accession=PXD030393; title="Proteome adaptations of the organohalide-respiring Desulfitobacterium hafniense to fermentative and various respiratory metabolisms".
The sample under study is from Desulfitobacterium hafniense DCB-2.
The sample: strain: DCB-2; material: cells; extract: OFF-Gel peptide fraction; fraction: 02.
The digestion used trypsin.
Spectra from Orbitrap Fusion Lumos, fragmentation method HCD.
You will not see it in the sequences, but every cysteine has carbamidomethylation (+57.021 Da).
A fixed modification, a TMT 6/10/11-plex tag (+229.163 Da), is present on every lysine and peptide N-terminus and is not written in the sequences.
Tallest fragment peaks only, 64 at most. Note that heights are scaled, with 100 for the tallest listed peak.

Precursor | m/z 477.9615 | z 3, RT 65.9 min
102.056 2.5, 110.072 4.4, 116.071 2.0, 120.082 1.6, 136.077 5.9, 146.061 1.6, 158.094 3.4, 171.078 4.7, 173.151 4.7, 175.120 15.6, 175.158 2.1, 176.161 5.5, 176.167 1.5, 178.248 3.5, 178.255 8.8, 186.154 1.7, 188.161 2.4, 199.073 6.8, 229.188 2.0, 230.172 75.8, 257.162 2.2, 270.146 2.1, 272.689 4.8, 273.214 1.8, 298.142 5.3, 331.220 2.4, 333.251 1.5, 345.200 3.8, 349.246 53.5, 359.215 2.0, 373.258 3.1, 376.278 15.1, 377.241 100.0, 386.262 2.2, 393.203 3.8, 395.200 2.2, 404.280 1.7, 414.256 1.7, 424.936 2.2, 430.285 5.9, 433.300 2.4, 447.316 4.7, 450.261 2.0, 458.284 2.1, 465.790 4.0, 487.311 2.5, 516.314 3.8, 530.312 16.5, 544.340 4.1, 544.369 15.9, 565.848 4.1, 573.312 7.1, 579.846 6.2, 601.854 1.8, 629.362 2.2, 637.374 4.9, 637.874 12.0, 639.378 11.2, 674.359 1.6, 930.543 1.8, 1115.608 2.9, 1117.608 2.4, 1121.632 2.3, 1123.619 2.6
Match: DLDKEVVR
Chance of being right: 0.90
Mods: only the fixed ones | Calculated monoisotopic mass: 1430.8499 Da | Explained intensity: 31% | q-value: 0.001 | From protein: Uncharacterized protein (Dhaf_2713, B8FWC7) | Residues: 52-59 | Protein's organism: Desulfitobacterium hafniense | Neutral mass: 1430.863 Da
Peak annotations: 230.172 is cleaved tag, 530.312 is b5++, 175.120 is y1, 573.312 is b3, 579.846 is b6++, 430.285 is y5++, 544.340 is y7++, 465.790 is b4++, 345.200 is b1, 158.094 is y1-NH3, 373.258 is y3, 102.056 is imm. E, 257.162 is y2-NH3, 458.284 is b2